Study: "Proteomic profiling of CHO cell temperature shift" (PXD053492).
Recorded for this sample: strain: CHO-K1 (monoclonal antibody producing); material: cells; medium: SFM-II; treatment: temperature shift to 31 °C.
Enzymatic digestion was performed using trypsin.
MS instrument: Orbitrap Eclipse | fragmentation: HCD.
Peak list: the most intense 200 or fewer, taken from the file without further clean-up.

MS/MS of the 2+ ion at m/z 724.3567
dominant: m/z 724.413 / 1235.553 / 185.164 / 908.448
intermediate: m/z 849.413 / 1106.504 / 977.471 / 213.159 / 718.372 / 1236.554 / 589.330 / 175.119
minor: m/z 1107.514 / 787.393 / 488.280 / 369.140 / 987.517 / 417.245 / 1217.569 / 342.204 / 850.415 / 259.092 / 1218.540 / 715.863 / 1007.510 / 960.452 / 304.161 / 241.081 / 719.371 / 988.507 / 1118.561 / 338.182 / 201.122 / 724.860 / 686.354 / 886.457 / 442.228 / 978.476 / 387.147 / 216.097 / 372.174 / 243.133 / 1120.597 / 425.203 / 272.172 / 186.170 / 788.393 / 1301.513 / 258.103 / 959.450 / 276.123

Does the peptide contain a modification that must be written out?
No reportable modification.

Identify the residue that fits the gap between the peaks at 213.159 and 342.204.
The interval measures 129.045 and matches glutamate (E), residue mass 129.043.

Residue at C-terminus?
Arginine (R).

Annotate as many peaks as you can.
{"175.119": "y1", "185.164": "a2", "186.170": "a2 isotope", "213.159": "b2", "241.081": "int(EE-H2O)", "243.133": "int(IE)", "259.092": "int(EE)", "304.161": "y2", "342.204": "b3", "372.174": "int(IEE)", "417.245": "y3", "488.280": "y4", "589.330": "y5", "718.372": "y6", "719.371": "y6 isotope", "849.413": "y7", "850.415": "y7 isotope", "959.450": "y8-H2O", "960.452": "y8-NH3", "977.471": "y8", "978.476": "y8 isotope", "1106.504": "y9", "1107.514": "y9 isotope", "1218.540": "y10-NH3", "1235.553": "y10", "1236.554": "y10 isotope"}

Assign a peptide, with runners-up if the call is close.
1) VIEEQMETALER [99%]

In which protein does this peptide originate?
Leucine-rich PPR motif-containing protein, mitochondrial (Lrpprc, G3GV47), residues 1223 to 1234.

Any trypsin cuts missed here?
No site was missed.